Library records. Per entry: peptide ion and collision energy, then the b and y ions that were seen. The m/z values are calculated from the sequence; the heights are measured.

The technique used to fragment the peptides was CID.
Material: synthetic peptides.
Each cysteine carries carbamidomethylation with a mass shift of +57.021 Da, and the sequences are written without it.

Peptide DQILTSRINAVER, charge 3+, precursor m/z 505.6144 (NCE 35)
m/z 244.093 (41) = b2
m/z 294.659 (2) = y5^2+
m/z 304.162 (1) = y2
m/z 357.177 (25) = b3
m/z 403.230 (4) = y3
m/z 407.725 (8) = b7^2+
m/z 429.251 (8) = y7^2+
m/z 464.267 (7) = b8^2+
m/z 470.261 (11) = b4
m/z 472.767 (22) = y8^2+
m/z 474.267 (7) = y4
m/z 521.288 (2) = b9^2+
m/z 523.291 (54) = y9^2+
m/z 556.807 (4) = b10^2+
m/z 571.309 (9) = b5
m/z 579.833 (100) = y10^2+
m/z 588.310 (12) = y5
m/z 636.375 (87) = y11^2+
m/z 701.394 (5) = y6
m/z 814.442 (2) = b7

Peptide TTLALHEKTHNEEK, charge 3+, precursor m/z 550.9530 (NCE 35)
m/z 203.103 (7) = b2
m/z 276.155 (10) = y2
m/z 387.224 (3) = b4
m/z 519.241 (4) = y4
m/z 566.809 (4) = b10^2+
m/z 576.276 (10) = y9^2+
m/z 623.831 (3) = b11^2+
m/z 632.818 (11) = y10^2+
m/z 637.367 (3) = b6
m/z 656.300 (3) = y5
m/z 668.336 (36) = y11^2+
m/z 688.352 (21) = b12^2+
m/z 724.878 (100) = y12^2+
m/z 752.873 (16) = b13^2+
m/z 757.348 (6) = y6
m/z 766.409 (4) = b7
m/z 775.402 (19) = y13^2+
m/z 885.442 (1) = y7

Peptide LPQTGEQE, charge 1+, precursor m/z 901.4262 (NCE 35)
m/z 276.119 (9) = y2
m/z 339.203 (11) = b3
m/z 405.162 (4) = y3
m/z 440.250 (19) = b4
m/z 462.183 (2) = y4
m/z 497.272 (15) = b5
m/z 563.231 (47) = y5
m/z 626.314 (94) = b6
m/z 691.289 (42) = y6
m/z 754.373 (100) = b7
m/z 788.342 (91) = y7

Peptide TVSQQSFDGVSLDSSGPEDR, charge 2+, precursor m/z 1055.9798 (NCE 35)
m/z 416.214 (2) = b4
m/z 419.188 (2) = y3
m/z 516.241 (21) = y4
m/z 531.739 (2) = y10^2+
m/z 544.273 (13) = b5
m/z 573.263 (51) = y5
m/z 581.273 (2) = y11^2+
m/z 631.305 (9) = b6
m/z 660.295 (32) = y6
m/z 667.297 (3) = y13^2+
m/z 747.327 (100) = y7
m/z 778.373 (8) = b7
m/z 784.347 (22) = y15^2+
m/z 848.376 (10) = y16^2+
m/z 862.354 (91) = y8
m/z 893.400 (34) = b8
m/z 912.406 (18) = y17^2+
m/z 950.421 (11) = b9
m/z 955.922 (59) = y18^2+
m/z 975.438 (42) = y9
m/z 1005.456 (7) = y19^2+
m/z 1049.490 (1) = b10
m/z 1062.470 (85) = y10
m/z 1136.522 (13) = b11
m/z 1161.538 (16) = y11
m/z 1218.560 (86) = y12
m/z 1249.606 (14) = b12
m/z 1333.587 (56) = y13
m/z 1364.633 (27) = b13
m/z 1451.665 (9) = b14
m/z 1480.655 (32) = y14
m/z 1538.697 (12) = b15
m/z 1567.687 (55) = y15
m/z 1595.718 (6) = b16
m/z 1692.771 (2) = b17
m/z 1695.746 (10) = y16
m/z 1821.814 (5) = b18
m/z 1823.804 (1) = y17
m/z 1910.836 (4) = y18
m/z 1936.841 (7) = b19

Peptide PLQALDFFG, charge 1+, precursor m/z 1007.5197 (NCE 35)
m/z 339.203 (12) = b3
m/z 410.240 (10) = b4
m/z 523.324 (14) = b5
m/z 638.351 (49) = b6
m/z 669.324 (2) = y6
m/z 785.419 (55) = b7
m/z 797.383 (7) = y7
m/z 910.467 (1) = y8
m/z 932.488 (100) = b8

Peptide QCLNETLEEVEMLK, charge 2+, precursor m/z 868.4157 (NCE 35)
m/z 391.237 (2) = y3
m/z 495.762 (1) = y8^2+
m/z 520.280 (7) = y4
m/z 619.348 (4) = y5
m/z 724.371 (2) = y12^2+
m/z 746.314 (2) = b6
m/z 748.391 (15) = y6
m/z 804.386 (9) = y13^2+
m/z 859.398 (100) = b7
m/z 877.434 (10) = y7
m/z 988.440 (3) = b8
m/z 990.518 (9) = y8
m/z 1091.565 (17) = y9
m/z 1220.608 (6) = y10
m/z 1334.651 (7) = y11
m/z 1447.735 (4) = y12